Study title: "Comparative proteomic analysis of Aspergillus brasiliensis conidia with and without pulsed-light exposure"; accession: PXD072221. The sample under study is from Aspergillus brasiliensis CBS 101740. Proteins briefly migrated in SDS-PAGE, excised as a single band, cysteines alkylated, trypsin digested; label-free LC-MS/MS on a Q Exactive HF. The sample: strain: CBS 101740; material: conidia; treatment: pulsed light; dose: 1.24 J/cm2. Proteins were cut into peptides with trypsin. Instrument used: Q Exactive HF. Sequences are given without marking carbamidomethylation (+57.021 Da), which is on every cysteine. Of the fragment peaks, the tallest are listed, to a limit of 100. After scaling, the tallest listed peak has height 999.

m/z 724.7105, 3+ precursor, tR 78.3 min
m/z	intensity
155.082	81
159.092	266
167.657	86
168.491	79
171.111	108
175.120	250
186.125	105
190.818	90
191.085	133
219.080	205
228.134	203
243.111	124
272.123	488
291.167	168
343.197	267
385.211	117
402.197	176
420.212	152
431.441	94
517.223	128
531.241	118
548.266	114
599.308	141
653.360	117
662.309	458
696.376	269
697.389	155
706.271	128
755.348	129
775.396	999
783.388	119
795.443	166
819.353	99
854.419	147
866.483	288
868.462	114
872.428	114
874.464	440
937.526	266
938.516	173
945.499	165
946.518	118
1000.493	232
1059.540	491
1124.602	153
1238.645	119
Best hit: VGDVLDTTAQINAVINQESGK
Confidence in the match: confident, 99%
Modified residues: none
Molecular formula: C91H154N26O35
Theoretical neutral mass: 2171.1070 Da
Error: +1.2 ppm
Bond coverage: 12 of 20
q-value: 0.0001
From protein: Fatty acid synthase subunit beta (ASPBRDRAFT_194025, A0A1L9UV02)
Protein positions: 1391-1411
Species: Aspergillus brasiliensis
Order not shown by the fragments: V1-D3, V4-D6, T7-A9, S19-K21
Identified fragments:
  775.396 y7
  1059.540 y10
  272.123 b3
  662.309 y6
  874.464 y8
  1000.493 b10
  228.134 internal IN
  402.197 y4-H2O
  291.167 y3
  945.499 y9
  420.212 y4
  854.419 b9-H2O
  599.308 b6
  783.388 b8-H2O
  531.241 y5-NH3
  872.428 b9
  548.266 y5
  171.111 internal AV
  186.125 y2-H2O
Likely interfering peptide: M[+15.9949]AAAGCQLLNWAAVAAEIHR, 3+, precursor 723.69. Ions: y1 175.120, b2 219.080, y6 696.376, y7 795.443, b8 819.353, y8 866.483, y9 937.526